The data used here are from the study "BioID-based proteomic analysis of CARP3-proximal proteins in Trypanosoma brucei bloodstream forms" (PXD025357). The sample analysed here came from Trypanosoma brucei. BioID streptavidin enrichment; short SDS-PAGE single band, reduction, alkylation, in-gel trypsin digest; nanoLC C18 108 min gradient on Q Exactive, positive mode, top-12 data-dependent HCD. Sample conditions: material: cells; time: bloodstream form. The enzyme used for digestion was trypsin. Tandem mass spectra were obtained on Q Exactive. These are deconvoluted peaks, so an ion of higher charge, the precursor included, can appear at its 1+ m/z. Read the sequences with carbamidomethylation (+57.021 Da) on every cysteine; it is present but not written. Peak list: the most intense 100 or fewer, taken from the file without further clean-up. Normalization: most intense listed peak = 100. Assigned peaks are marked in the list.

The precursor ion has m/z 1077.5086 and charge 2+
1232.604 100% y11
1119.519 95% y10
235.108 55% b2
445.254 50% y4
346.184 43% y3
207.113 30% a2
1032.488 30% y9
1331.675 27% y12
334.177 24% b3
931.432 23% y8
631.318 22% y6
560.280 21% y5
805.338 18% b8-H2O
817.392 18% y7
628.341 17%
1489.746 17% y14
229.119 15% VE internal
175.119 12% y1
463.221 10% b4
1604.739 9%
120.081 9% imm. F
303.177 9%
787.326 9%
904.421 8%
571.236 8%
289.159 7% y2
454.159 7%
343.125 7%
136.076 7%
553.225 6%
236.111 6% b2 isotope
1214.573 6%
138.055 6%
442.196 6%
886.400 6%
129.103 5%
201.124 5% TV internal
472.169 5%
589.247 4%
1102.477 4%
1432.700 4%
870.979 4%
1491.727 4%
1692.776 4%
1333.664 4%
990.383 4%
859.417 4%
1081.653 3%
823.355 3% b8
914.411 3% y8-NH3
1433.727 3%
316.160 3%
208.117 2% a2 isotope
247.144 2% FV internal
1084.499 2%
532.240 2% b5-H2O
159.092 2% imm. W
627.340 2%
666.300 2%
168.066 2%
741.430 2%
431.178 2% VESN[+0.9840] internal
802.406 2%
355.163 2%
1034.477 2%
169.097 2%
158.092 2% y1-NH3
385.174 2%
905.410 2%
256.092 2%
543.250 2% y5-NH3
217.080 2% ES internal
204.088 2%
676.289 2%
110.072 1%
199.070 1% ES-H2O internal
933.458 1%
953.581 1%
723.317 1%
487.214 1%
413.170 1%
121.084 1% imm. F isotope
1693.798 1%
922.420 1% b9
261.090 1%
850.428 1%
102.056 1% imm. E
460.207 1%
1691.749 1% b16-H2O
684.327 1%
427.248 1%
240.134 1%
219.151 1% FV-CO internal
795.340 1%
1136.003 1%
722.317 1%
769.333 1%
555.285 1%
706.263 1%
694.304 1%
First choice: SFVESN[+0.9840]GTVLSTNWADVGNR - 0.99
Mods: deamidation on N6
Formula: C92H140N26O34
Calculated mass: 2153.0025 Da
Mass error: +0.1 ppm
Share of listed intensity explained: 75%
Cleavages seen: 16 of 19
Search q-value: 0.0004
Protein: Phosphatase-like protein, putative (TB927.1.3200, Q4GYQ3)
Residues: 185-204
Organism: Trypanosoma brucei
Measured neutral mass: 2153.003 Da
Residues whose order the peaks leave open: S1-F2, S5-N6, G7-T8